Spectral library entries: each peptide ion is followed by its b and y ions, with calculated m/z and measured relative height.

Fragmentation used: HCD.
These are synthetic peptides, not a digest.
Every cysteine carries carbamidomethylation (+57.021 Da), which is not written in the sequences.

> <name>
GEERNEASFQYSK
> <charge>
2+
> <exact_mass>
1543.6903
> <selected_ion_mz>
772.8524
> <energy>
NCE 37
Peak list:
| 234.145 | 100 | y2+;
| 1148.497 | 93 | b10+;
| 873.370 | 78 | b8+;
| 1020.438 | 76 | b9+;
| 397.208 | 61 | y3+;
| 147.113 | 44 | y1+;
| 786.338 | 40 | b7+;
| 715.301 | 35 | b6+;
| 1311.560 | 15 | b11+;
| 679.820 | 14 | y11++;
| 472.215 | 14 | b4+;
| 187.071 | 10 | b2+;
| 525.267 | 10 | y4+;
| 586.258 | 9 | b5+;
| 759.367 | 9 | y6+;
| 437.188 | 8 | b8++;
| 830.404 | 8 | y7+;
| 672.335 | 7 | y5+;
| 1398.592 | 5 | b12+;
| 510.723 | 4 | b9++;
| 615.299 | 4 | y10++;
| 1073.490 | 4 | y9+;
| 574.752 | 4 | b10++;
| 393.672 | 2 | b7++;
| 656.284 | 2 | b11++;
| 959.447 | 1 | y8+;
| 316.114 | 1 | b3+

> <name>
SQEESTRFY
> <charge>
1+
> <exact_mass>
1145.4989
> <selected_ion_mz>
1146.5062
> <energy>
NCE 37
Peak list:
| 216.098 | 100 | b2+;
| 345.140 | 58 | b3+;
| 673.330 | 39 | y5+;
| 818.364 | 35 | b7+;
| 802.373 | 29 | y6+;
| 329.150 | 21 | y2+;
| 474.183 | 21 | b4+;
| 485.251 | 12 | y3+;
| 586.298 | 9 | y4+;
| 965.432 | 9 | b8+;
| 931.416 | 7 | y7+;
| 561.215 | 7 | b5+

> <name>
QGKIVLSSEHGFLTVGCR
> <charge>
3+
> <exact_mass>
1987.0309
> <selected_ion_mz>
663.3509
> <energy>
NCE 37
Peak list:
| 909.461 | 100 | y8+;
| 592.287 | 40 | y5+;
| 705.371 | 36 | y6+;
| 852.440 | 33 | y7+;
| 523.764 | 30 | y9++;
| 1046.520 | 24 | y9+;
| 731.859 | 18 | y13++;
| 175.119 | 18 | y1+;
| 675.317 | 17 | y12++;
| 168.078 | 17 | y2++;
| 392.171 | 16 | y3+;
| 491.239 | 14 | y4+;
| 781.393 | 14 | y14++;
| 1349.627 | 12 | y12+;
| 335.150 | 12 | y2+;
| 631.801 | 7 | y11++;
| 1175.563 | 7 | y10+;
| 1262.595 | 6 | y11+;
| 1462.711 | 6 | y13+;
| 837.935 | 5 | y15++;
| 427.266 | 4 | b4+;
| 186.087 | 3 | b2+;
| 588.285 | 3 | y10++;
| 455.234 | 2 | y8++;
| 314.182 | 2 | b3+;
| 942.525 | 2 | b9+;
| 907.467 | 2 | b17++;
| 526.335 | 2 | b5+;
| 901.983 | 2 | y16++;
| 540.296 | 1 | b10++;
| 1561.779 | 1 | y14+;
| 568.807 | 1 | b11++

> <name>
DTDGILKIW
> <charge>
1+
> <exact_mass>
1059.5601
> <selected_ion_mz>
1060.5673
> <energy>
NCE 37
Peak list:
| 389.130 | 100 | b4+;
| 502.214 | 27 | b5+;
| 217.082 | 24 | b2+;
| 205.097 | 12 | y1+;
| 332.109 | 10 | b3+;
| 318.181 | 9 | y2+;
| 446.276 | 7 | y3+;
| 615.298 | 5 | b6+;
| 856.477 | 4 | b8+

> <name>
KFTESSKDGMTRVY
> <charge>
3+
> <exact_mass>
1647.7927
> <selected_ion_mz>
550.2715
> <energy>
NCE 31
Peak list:
| 760.856 | 100 | y13++;
| 687.322 | 89 | y12++;
| 841.387 | 76 | y7+;
| 726.360 | 66 | y6+;
| 572.277 | 27 | y10++;
| 538.298 | 26 | y4+;
| 636.798 | 20 | y11++;
| 462.227 | 14 | b8++;
| 1143.546 | 12 | y10+;
| 485.245 | 11 | y8++;
| 669.339 | 11 | y5+;
| 680.325 | 10 | b6+;
| 276.171 | 10 | b2+;
| 969.482 | 8 | y8+;
| 1056.514 | 7 | y9+;
| 528.761 | 6 | y9++;
| 437.251 | 6 | y3+;
| 182.081 | 6 | y1+;
| 1272.589 | 5 | y11+;
| 506.261 | 3 | b4+;
| 377.218 | 3 | b3+;
| 808.420 | 3 | b7+;
| 490.738 | 3 | b9++;
| 593.293 | 2 | b5+;
| 281.150 | 2 | y2+;
| 684.832 | 2 | b12++;
| 734.367 | 1 | b13++;
| 404.714 | 1 | b7++

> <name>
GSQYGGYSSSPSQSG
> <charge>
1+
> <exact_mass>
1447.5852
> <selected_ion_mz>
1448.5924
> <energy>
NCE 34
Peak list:
| 475.215 | 100 | y5+;
| 273.119 | 27 | b3+;
| 562.247 | 26 | y6+;
| 291.130 | 19 | y3+;
| 436.183 | 10 | b4+;
| 378.162 | 10 | y4+;
| 956.396 | 9 | y10+;
| 800.321 | 8 | b8+;
| 550.226 | 8 | b6+;
| 713.289 | 8 | b7+;
| 493.204 | 7 | b5+;
| 736.311 | 7 | y8+;
| 145.061 | 4 | b2+

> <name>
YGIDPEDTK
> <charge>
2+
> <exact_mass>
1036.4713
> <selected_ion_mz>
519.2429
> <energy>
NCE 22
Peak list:
| 589.283 | 100 | y5+;
| 704.310 | 96 | y6+;
| 874.415 | 69 | y8+;
| 449.203 | 46 | b4+;
| 221.092 | 46 | b2+;
| 817.394 | 43 | y7+;
| 248.160 | 28 | y2+;
| 790.325 | 22 | b7+;
| 334.176 | 20 | b3+;
| 409.201 | 16 | y7++;
| 363.187 | 4 | y3+;
| 147.113 | 2 | y1+;
| 295.145 | 2 | y5++;
| 891.373 | 2 | b8+;
| 675.298 | 2 | b6+;
| 492.230 | 2 | y4+;
| 352.659 | 1 | y6++;
| 437.711 | 1 | y8++

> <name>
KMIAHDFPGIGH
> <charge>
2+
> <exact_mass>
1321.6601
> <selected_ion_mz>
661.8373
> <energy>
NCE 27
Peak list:
| 156.077 | 100 | y1+;
| 213.098 | 35 | y2+;
| 1167.598 | 19 | b11+;
| 1110.576 | 18 | b10+;
| 843.418 | 16 | b7+;
| 480.257 | 15 | y5+;
| 696.350 | 12 | b6+;
| 879.411 | 11 | y8+;
| 950.448 | 10 | y9+;
| 597.790 | 10 | y11++;
| 581.323 | 8 | b5+;
| 627.325 | 7 | y6+;
| 444.264 | 6 | b4+;
| 532.270 | 6 | y10++;
| 742.352 | 6 | y7+;
| 1063.532 | 5 | y10+;
| 1194.572 | 5 | y11+;
| 373.227 | 4 | b3+;
| 440.209 | 3 | y8++;
| 383.204 | 3 | y4+;
| 326.182 | 3 | y3+;
| 475.728 | 3 | y9++;
| 422.213 | 3 | b7++;
| 260.143 | 3 | b2+

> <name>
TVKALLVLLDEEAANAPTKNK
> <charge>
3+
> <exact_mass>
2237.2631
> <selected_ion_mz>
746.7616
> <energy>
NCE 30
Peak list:
| 587.351 | 100 | y5+;
| 725.492 | 60 | b7+;
| 201.123 | 56 | b2+;
| 772.431 | 54 | y7+;
| 843.468 | 52 | y8+;
| 400.255 | 49 | b4+;
| 914.505 | 43 | y9+;
| 261.156 | 41 | y2+;
| 838.576 | 37 | b8+;
| 757.396 | 36 | y14++;
| 147.113 | 35 | y1+;
| 658.388 | 34 | y6+;
| 955.533 | 34 | y18++;
| 1019.581 | 32 | y19++;
| 626.424 | 31 | b6+;
| 513.340 | 27 | b5+;
| 806.931 | 25 | y15++;
| 1287.618 | 24 | y12+;
| 1043.548 | 22 | y10+;
| 920.015 | 22 | y17++;
| 863.473 | 21 | y16++;
| 329.218 | 21 | b3+;
| 700.854 | 15 | y13++;
| 457.756 | 15 | y9++;
| 419.792 | 15 | b8++;
| 1400.702 | 14 | y13+;
| 644.312 | 13 | y12++;
| 586.799 | 12 | y11++;
| 522.278 | 10 | y10++;
| 294.179 | 9 | y5++;
| 389.251 | 9 | y3+;
| 386.719 | 8 | y7++